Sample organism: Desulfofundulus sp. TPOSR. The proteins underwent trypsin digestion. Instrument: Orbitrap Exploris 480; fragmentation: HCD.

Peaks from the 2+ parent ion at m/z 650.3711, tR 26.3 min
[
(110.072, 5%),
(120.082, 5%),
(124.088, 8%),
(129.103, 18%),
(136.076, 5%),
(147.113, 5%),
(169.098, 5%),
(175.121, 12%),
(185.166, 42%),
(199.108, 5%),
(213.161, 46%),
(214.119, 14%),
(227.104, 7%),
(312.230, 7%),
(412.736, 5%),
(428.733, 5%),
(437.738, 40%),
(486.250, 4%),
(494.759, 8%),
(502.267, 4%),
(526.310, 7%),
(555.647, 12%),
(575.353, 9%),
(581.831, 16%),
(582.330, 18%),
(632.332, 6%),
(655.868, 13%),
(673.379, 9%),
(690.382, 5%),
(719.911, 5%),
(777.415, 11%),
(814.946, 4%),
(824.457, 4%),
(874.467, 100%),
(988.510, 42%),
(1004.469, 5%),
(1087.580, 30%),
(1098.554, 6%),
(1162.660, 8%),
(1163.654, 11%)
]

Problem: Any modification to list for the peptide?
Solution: No, there is none to report.

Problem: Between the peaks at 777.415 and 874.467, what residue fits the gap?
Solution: A difference of 97.052 is observed; it matches proline (P), residue mass 97.053.

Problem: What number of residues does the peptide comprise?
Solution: Residues: 12.

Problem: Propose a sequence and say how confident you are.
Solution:
1. LVVNPSDTVSLR, high

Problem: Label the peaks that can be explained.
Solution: y1 = 175.121, y5 = 575.353, y6 = 690.382, y7 = 777.415, y8 = 874.467, y8^2+ = 437.738, y9 = 988.510, y9^2+ = 494.759, y10 = 1087.580, b2 = 213.161, b3 = 312.230, y8-18^2+ = 428.733, y9-17^2+ = 486.250, a2 = 185.166, internal-VN = 214.119